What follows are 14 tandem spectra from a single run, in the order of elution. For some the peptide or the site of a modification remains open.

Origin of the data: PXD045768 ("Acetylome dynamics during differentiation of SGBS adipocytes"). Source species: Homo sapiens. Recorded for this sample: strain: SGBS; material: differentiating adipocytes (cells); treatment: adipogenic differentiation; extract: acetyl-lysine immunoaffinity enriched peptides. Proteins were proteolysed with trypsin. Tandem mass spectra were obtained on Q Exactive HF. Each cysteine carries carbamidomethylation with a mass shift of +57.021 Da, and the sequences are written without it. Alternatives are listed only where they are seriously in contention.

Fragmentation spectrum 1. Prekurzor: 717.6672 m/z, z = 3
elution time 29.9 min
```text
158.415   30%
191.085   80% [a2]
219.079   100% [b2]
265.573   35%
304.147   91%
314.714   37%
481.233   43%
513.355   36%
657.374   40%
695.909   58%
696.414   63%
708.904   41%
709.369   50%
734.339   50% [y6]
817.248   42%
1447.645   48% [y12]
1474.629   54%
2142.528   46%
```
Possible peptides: {"SMVNTK(+42.01)PEKTEEDSEEVR isolated at M+1": "very weak", "SMVN(+0.98)TK(+42.01)PEKTEEDSEEVR": "very weak", "SMVNTKPEK(+42.01)TEEDSEEVR isolated at M+1": "very weak"}

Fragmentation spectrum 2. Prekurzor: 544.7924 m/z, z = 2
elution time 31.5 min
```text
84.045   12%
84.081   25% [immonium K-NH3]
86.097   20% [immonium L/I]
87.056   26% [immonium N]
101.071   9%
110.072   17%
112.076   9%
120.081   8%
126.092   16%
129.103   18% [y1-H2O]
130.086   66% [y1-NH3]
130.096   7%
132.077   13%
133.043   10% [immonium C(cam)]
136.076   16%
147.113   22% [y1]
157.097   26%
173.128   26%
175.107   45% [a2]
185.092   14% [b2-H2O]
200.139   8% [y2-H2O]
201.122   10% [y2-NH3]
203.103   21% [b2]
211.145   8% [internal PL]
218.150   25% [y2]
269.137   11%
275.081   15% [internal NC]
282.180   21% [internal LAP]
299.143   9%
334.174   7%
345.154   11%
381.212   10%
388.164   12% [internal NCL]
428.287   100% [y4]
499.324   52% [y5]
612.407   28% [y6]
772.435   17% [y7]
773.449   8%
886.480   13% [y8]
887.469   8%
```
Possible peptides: {"TTNCLAPLAK": "very strong"}

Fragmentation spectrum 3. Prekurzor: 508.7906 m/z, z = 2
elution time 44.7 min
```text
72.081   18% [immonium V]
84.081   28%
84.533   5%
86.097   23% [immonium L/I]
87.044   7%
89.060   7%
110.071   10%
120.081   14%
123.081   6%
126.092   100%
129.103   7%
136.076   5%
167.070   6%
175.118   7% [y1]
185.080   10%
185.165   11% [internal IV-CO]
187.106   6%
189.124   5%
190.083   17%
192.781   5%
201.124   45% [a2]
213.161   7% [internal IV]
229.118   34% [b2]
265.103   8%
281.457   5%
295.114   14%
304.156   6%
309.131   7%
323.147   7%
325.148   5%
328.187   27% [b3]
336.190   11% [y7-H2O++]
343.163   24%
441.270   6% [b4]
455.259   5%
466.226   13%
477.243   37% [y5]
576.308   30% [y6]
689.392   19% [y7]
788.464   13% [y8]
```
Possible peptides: {"DIVLVGGSTR": "moderate", "DLVLVGGSTR": "very weak"}
Mass alone cannot separate the I and L versions.

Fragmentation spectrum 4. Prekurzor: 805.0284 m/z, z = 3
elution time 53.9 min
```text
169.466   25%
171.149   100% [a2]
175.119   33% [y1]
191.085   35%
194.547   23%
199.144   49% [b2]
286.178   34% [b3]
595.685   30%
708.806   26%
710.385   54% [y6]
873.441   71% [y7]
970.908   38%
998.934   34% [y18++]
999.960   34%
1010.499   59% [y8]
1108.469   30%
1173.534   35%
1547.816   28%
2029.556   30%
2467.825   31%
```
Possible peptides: {"VVSMGSCANGGGYYHYSYSVVR": "strong"}

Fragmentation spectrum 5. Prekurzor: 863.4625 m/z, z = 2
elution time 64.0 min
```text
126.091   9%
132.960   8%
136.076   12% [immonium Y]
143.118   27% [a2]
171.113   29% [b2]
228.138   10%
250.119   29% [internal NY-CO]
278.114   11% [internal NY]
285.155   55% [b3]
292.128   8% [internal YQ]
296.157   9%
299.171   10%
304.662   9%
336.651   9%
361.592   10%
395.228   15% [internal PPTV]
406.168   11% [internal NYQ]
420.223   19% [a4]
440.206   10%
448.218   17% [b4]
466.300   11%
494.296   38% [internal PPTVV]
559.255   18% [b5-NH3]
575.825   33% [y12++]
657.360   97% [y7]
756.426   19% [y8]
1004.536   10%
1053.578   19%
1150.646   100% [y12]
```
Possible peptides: {"GINYQPPTVVPGGDLAK": "strong"}

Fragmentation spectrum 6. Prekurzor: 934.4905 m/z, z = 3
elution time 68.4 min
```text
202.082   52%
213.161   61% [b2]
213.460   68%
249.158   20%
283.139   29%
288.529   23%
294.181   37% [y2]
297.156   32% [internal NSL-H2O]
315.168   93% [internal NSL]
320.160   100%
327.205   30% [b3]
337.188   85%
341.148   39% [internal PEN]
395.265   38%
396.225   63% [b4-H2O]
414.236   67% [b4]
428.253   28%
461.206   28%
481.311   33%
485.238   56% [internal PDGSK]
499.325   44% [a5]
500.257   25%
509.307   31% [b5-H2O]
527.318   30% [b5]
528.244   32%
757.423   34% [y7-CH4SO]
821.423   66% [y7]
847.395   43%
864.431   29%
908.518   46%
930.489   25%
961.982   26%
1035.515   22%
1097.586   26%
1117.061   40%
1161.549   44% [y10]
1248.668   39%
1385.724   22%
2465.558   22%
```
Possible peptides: {"LVNSLYPDGSKPVK(+42.01)VPENPPSM(+15.99)VFK isolated at M+1": "weak", "LVNSLYPDGSK(+42.01)PVKVPENPPSM(+15.99)VFK isolated at M+1": "very weak"}
Positional isomers that this scan does not fully resolve.

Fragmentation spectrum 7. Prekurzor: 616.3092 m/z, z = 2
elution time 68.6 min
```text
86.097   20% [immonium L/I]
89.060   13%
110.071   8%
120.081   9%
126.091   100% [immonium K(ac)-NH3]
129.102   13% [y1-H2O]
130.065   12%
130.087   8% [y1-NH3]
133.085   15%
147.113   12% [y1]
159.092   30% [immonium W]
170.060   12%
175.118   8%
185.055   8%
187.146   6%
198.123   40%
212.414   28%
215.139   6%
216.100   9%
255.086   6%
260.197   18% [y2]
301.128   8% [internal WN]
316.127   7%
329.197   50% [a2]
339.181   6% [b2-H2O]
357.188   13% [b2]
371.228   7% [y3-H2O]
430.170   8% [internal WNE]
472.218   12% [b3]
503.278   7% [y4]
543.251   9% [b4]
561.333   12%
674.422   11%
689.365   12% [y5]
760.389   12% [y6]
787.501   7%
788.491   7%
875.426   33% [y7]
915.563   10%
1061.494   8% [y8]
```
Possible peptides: {"K(+42.01)WDAWNELK": "very strong"}

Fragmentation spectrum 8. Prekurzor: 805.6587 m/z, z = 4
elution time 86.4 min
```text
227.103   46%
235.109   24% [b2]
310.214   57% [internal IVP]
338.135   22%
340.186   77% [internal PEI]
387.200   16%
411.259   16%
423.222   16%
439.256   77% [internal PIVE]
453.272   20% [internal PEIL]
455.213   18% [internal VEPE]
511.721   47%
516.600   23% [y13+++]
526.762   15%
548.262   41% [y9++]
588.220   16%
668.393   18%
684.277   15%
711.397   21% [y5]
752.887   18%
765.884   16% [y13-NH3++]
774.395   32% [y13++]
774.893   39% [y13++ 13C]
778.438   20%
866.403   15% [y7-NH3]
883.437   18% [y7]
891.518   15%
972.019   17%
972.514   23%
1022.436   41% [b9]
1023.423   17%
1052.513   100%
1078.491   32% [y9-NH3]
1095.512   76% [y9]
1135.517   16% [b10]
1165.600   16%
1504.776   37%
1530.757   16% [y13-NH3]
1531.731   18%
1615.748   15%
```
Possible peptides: {"YASICQQNGIVPIVEPEILPDGDHDLK(+43.01)R": "very weak"}

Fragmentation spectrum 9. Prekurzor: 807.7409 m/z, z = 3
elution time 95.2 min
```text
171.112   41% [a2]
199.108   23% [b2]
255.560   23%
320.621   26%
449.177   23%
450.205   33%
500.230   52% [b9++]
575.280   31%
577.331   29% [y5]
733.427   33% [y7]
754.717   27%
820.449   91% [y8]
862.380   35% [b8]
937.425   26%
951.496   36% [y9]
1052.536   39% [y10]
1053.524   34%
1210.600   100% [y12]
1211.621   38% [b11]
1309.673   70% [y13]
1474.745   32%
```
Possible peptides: {"TPTYGDLNHLVSATMSGVTTSLR": "strong"}

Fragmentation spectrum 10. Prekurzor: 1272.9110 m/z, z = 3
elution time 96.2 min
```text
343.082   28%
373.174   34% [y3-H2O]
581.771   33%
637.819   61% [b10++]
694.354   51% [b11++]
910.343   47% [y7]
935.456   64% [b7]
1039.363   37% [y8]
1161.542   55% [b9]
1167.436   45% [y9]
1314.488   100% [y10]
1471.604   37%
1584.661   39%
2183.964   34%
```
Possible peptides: {"RHPYFYAPELLYYANK(+42.01)YN(+0.98)GVFQECCQAEDK": "weak", "RHPYFYAPELLYYAN(+0.98)K(+42.01)YNGVFQECCQAEDK": "very weak", "RHPYFYAPELLYYANK(+42.01)YNGVFQECCQAEDK isolated at M+1": "very weak"}
A deamidated peptide is hard to tell from a heavier isotope of the unmodified one.

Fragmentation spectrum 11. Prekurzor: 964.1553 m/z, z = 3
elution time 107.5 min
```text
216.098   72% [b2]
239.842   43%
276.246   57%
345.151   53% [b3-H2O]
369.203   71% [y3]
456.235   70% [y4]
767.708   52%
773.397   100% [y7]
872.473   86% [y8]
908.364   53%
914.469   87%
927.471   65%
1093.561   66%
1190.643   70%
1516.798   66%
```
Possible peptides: {"NTFAEVTGLSPGVTYYFK(+42.01)VFAVSHGR isolated at M+1": "weak"}

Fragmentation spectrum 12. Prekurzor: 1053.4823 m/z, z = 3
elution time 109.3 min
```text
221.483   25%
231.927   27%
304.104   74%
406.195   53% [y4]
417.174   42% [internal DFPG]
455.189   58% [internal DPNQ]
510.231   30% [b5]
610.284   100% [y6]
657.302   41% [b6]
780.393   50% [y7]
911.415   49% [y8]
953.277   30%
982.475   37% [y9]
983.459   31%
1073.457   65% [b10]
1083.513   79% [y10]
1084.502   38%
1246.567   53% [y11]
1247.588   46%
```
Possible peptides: {"GSIHDFPGFDPNQDAEALYTAMK(+42.01)GFGSDK isolated at M+1": "strong"}

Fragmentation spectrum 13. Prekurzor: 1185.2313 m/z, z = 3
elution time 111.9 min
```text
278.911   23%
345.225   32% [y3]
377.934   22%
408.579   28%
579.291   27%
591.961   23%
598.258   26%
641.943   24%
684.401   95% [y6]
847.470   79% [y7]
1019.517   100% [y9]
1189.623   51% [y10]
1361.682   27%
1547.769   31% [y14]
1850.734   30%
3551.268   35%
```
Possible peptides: {"AEGSDVANAVLDGADCIM(+15.99)LSGETAK(+42.01)GDYPLEAVR isolated at M+1": "weak"}

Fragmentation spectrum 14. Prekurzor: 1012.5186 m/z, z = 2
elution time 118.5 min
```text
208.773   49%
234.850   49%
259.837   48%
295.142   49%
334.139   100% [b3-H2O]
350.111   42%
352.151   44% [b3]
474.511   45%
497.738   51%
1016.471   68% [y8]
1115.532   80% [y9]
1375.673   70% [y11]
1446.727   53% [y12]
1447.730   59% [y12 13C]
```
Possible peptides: {"STYLLAFIVSEFDYVEK": "strong"}